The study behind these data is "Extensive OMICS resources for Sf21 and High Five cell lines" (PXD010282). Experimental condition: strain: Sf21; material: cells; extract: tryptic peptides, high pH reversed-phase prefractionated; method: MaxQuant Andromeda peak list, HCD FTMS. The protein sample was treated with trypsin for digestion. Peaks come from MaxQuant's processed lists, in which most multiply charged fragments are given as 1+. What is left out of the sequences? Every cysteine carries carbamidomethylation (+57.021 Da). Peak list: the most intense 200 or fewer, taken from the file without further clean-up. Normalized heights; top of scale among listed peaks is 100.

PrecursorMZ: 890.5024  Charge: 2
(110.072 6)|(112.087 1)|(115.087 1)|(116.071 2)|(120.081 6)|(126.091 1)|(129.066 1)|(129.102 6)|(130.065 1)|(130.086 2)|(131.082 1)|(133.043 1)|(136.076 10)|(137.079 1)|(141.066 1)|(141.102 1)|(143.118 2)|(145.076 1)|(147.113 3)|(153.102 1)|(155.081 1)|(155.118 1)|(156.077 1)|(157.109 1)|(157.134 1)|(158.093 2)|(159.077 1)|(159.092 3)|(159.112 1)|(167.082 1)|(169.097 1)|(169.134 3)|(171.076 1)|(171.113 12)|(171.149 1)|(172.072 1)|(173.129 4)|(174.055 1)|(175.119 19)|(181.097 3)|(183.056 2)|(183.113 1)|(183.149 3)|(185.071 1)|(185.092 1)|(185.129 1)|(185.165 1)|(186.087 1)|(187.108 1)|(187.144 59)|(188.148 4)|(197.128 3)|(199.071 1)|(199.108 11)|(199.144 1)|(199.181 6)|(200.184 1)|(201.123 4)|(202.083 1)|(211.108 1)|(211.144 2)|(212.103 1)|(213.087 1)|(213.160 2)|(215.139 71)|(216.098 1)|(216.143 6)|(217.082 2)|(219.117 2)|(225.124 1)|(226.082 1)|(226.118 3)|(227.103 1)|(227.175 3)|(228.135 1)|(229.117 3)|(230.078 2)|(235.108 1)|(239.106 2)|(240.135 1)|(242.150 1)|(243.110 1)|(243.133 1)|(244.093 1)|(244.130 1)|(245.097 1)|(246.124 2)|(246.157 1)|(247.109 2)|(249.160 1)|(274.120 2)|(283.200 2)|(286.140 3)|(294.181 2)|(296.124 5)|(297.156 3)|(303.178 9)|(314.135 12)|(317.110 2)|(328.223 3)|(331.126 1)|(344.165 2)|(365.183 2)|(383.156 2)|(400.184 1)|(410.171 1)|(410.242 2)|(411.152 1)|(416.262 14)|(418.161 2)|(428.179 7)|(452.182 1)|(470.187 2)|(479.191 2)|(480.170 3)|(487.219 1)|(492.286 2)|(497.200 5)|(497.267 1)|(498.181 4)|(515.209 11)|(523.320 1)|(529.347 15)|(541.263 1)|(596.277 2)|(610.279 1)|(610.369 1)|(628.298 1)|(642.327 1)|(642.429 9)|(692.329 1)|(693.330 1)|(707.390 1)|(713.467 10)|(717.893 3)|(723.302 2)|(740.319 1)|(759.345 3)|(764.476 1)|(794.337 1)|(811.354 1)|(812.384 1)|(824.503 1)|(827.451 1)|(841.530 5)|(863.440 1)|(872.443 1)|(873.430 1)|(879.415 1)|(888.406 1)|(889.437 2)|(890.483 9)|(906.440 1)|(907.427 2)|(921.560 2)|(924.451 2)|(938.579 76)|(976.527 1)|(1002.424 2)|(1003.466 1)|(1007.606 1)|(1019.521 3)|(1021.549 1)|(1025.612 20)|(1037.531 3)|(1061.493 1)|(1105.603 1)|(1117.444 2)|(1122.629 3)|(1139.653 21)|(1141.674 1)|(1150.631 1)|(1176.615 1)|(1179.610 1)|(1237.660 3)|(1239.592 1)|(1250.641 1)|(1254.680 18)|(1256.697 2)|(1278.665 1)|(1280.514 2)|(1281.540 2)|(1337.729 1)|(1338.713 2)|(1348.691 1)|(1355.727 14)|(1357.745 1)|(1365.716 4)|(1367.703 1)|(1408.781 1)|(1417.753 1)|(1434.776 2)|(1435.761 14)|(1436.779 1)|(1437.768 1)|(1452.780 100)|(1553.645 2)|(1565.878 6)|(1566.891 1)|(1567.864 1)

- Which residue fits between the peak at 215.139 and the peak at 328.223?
  The spacing comes out at 113.084. That corresponds to leucine or isoleucine (L/I), residue mass 113.084.

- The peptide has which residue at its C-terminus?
  R, that is, arginine.

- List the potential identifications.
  {"TIIPTDNSPQALLLQR": "99%"}

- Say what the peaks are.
  m/z 112.087: immonium R-NH3
m/z 157.109: y1-H2O
m/z 157.134: int. AL-CO
m/z 158.093: y1-NH3
m/z 167.082: int. SP-H2O
m/z 171.113: int. PT-CO
m/z 175.119: y1
m/z 181.097: int. PT-H2O
m/z 183.149: int. IP-CO
m/z 185.092: int. SP
m/z 185.129: int. AL
m/z 187.144: a2
m/z 188.148: a2 isotope
m/z 197.128: b2-H2O
m/z 199.071: int. TD-H2O
m/z 199.108: int. PT
m/z 199.181: int. II-CO
m/z 200.184: int. II-CO isotope
m/z 202.083: int. NS
m/z 211.144: int. IP
m/z 215.139: b2
m/z 216.143: b2 isotope
m/z 217.082: int. TD
m/z 226.118: int. PQ
m/z 227.175: int. II
m/z 230.078: int. DN
m/z 242.150: int. LQ
m/z 296.124: int. PTD-H2O
m/z 297.156: int. PQA
m/z 303.178: y2
m/z 314.135: int. PTD
m/z 317.110: int. DNS
m/z 328.223: b3
m/z 331.126: int. TDN
m/z 410.242: int. PQAL
m/z 416.262: y3
m/z 428.179: int. PTDN
m/z 515.209: int. PTDNS
m/z 523.320: int. PQALL
m/z 529.347: y4
m/z 642.429: y5
m/z 713.467: y6
m/z 717.893: y13-H2O 2+
m/z 824.503: y7-NH3
m/z 841.530: y7
m/z 921.560: y8-NH3
m/z 938.579: y8
m/z 1007.606: y9-H2O
m/z 1025.612: y9
m/z 1122.629: y10-NH3
m/z 1139.653: y10
m/z 1237.660: y11-NH3
m/z 1254.680: y11
m/z 1337.729: y12-H2O
m/z 1338.713: y12-NH3
m/z 1355.727: y12
m/z 1434.776: y13-H2O
m/z 1435.761: y13-NH3
m/z 1452.780: y13
m/z 1565.878: y14
m/z 1566.891: y14 isotope

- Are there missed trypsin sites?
  None.

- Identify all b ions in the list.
  b2 and b3.

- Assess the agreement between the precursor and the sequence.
  Expected m/z 890.5018; deviation +0.7 ppm.